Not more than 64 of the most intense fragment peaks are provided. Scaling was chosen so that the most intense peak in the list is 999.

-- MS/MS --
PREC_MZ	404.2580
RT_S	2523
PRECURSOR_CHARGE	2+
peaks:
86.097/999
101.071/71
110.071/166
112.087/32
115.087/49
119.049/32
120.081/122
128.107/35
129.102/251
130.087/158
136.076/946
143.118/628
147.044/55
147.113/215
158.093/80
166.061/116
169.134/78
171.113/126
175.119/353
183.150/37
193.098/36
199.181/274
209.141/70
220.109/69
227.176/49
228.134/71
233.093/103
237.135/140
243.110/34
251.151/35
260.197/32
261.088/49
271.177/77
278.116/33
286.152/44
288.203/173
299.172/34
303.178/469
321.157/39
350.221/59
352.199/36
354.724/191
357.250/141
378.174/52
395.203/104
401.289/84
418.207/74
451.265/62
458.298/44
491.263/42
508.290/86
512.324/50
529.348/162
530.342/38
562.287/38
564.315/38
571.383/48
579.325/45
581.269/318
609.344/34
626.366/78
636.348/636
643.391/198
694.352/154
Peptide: VHLTPLK
Conf.: 99%
Formula: C38H66N10O9; Calculated monoisotopic mass: 806.5014 Da; Error: +0.0 ppm; Bond coverage: 6 of 6; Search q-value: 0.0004; Protein match: AAA+ ATPase domain-containing protein (101745802, A0A8R1WFB2); Protein positions: 462-468; Measured neutral mass: 806.501 Da; Order taken from the database: none
Annotated peaks: 147.11 (y1) | 260.20 (y2) | 357.25 (y3) | 458.30 (y4) | 571.38 (y5) | 354.72 (y6^2+) | 237.14 (b2) | 350.22 (b3) | 451.27 (b4) | 129.10 (y1-H2O) | 130.09 (y1-NH3) | 643.39 (b6-H2O) | 209.14 (a2) | 352.20 (HLT internal) | 86.10 (immonium L/I) | 110.07 (immonium H)

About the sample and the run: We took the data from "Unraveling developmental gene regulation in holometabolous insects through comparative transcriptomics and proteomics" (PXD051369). Sample: Bombyx mori. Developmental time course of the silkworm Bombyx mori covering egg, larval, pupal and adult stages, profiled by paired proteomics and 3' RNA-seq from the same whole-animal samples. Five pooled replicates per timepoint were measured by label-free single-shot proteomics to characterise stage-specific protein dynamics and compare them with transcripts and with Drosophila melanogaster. The sample: material: whole animal; time: pupa, day 3 post-pupation; stage: pupa. Enzyme: trypsin. Acquired on Orbitrap Exploris 480 with HCD.